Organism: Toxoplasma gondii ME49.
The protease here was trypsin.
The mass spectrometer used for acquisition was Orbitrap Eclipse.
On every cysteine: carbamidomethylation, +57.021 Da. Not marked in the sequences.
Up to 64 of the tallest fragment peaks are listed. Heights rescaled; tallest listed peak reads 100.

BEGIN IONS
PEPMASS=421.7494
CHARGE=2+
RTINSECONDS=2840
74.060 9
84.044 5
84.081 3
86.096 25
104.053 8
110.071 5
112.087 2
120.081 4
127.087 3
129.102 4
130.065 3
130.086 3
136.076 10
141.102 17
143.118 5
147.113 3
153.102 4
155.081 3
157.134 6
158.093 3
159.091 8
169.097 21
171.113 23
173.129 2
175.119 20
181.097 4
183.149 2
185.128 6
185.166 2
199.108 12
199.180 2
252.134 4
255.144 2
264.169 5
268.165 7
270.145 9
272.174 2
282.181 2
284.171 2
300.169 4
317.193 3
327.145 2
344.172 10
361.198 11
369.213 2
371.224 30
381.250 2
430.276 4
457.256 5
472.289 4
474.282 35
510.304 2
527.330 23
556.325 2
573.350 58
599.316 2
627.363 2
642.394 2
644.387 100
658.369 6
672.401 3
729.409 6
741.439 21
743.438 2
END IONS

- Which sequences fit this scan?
  TPAVLWR
How sure: high

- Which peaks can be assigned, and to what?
  175.119 -> y1, 361.198 -> y2, 474.282 -> y3, 573.350 -> y4, 644.387 -> y5, 741.439 -> y6, 371.224 -> y6²⁺, 199.108 -> b2, 270.145 -> b3, 369.213 -> b4, 158.093 -> y1-NH3, 344.172 -> y2-NH3, 457.256 -> y3-NH3, 556.325 -> y4-NH3, 627.363 -> y5-NH3, 181.097 -> b2-H2O, 252.134 -> b3-H2O, 74.060 -> a1, 171.113 -> a2, 141.102 -> internal-PA-CO, 169.097 -> internal-PA, 268.165 -> internal-PAV, 272.174 -> internal-LW-CO, 300.169 -> internal-LW, 381.250 -> internal-PAVL, 86.096 -> Imm-L/I, 112.087 -> Imm-R-NH3, 159.091 -> Imm-W